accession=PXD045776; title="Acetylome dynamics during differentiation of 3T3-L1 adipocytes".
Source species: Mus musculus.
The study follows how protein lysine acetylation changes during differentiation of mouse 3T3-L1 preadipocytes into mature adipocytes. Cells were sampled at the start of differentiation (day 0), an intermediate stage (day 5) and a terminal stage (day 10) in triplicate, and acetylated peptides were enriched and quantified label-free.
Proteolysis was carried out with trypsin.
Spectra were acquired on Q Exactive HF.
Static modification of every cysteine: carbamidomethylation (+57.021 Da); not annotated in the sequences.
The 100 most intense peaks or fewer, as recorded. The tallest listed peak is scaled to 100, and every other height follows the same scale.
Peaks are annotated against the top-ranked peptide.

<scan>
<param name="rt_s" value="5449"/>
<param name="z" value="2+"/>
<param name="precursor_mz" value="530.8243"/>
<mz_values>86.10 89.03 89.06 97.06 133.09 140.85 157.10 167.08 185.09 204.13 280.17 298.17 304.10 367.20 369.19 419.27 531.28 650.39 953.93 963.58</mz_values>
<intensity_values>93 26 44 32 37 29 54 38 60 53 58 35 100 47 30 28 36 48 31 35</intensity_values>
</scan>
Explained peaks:
204.13 y2 +GK
367.20 y3 +Y
650.39 y6 +GIL
963.58 y9 +SLL
185.09 b2 +PS
298.17 b3 +L
167.08 b2-18
280.17 b3-18
157.10 a2
86.10 L/I immonium
Possible identities:
1. PSLLGILYGK, probability 99%
Elemental formula: C51H85N11O13 | Calculated mass: 1059.6328 Da | Matched intensity: 57% | Backbone bonds with an ion: 6 of 9 | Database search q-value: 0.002 | Species: Mus musculus | Neutral mass: 1059.634 Da | Peptide ends: one end was not made by the enzyme